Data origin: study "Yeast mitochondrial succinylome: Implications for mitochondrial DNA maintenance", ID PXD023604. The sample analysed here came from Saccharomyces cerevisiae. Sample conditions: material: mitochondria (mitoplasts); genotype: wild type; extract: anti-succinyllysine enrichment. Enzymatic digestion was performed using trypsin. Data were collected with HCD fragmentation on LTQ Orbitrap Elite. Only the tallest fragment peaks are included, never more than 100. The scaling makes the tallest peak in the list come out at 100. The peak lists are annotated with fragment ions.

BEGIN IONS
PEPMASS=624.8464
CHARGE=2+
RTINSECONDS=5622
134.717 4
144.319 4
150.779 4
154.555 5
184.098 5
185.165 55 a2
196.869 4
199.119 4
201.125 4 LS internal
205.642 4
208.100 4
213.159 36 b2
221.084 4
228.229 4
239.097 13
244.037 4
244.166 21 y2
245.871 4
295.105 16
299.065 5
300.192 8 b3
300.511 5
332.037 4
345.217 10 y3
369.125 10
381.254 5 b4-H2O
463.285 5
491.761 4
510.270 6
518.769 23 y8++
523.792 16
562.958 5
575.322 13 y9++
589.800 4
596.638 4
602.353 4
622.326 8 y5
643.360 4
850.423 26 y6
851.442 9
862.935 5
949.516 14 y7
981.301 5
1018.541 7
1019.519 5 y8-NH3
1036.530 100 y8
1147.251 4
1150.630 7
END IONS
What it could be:
1) VLSVK[Succinyl]NYTPK [99%]
PTMs: succinylation on K5
Monoisotopic mass: 1247.6762 Da
Matched intensity: 63%
Backbone bonds with an ion: 7 of 9
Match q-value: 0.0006
Source protein: Enoyl-[acyl-carrier-protein] reductase, mitochondrial (ETR1, P38071)
Location: 36-45
Species: Saccharomyces cerevisiae
Precursor neutral mass: 1247.678 Da